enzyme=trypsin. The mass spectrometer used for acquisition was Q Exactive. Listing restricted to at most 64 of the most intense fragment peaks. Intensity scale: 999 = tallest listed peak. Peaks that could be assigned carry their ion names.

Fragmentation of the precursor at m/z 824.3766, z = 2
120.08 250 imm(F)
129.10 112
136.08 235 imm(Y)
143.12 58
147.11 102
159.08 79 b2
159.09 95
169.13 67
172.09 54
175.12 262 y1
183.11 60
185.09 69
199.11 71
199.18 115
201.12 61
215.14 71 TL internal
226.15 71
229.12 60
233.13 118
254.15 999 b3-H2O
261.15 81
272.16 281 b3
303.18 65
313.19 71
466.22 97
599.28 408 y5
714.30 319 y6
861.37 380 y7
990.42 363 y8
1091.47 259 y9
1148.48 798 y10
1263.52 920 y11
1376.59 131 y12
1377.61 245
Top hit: GTLLDGTEFDSSYSR
Posterior probability: 99%
Mods: none; Molecular formula: C70H106N18O28; Calculated monoisotopic mass: 1646.7424 Da; Mass error: -2.3 ppm; Backbone bonds with an ion: 10 of 14; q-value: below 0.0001; Order not fixed by the main ion series: G1-T2, S11-S14